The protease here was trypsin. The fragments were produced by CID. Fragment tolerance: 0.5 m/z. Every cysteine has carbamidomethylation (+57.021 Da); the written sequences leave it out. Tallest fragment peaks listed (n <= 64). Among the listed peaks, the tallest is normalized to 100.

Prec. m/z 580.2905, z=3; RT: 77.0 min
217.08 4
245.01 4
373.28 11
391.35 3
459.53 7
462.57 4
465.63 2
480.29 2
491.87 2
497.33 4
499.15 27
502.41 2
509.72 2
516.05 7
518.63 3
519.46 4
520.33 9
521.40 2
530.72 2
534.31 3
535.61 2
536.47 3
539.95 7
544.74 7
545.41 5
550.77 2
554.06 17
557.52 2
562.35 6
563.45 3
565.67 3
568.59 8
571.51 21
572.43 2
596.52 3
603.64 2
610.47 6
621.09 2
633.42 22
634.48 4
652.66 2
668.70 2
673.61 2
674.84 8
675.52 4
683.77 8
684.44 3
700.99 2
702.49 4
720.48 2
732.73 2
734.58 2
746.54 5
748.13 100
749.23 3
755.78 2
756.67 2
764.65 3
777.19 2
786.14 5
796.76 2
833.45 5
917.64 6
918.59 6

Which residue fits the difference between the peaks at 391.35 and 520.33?
They sit 128.98 apart, and that matches glutamate (E) (residue mass 129.04).

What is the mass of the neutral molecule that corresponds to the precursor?
1737.850 Da, the result of (m/z minus 1.00728) times 3.

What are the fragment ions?
- y5, 633.42
- b10(2+), 554.06
- b3, 373.28
- y4, 520.33
- y12(2+), 683.77
- b11(2+), 610.47
- y7, 833.45
- y6, 746.54
- y5 M+1, 634.48
- b6-H2O, 702.49
- b9(2+), 497.33
- y3, 391.35
- b6, 720.48
- y4 M+1, 521.40
- b5, 557.52

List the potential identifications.
1. KMIPSYGESLIEDEK (secure)

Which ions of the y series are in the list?
y3, y4, y5, y6, y7 and y12.

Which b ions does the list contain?
b3, b5, b6, b9, b10 and b11.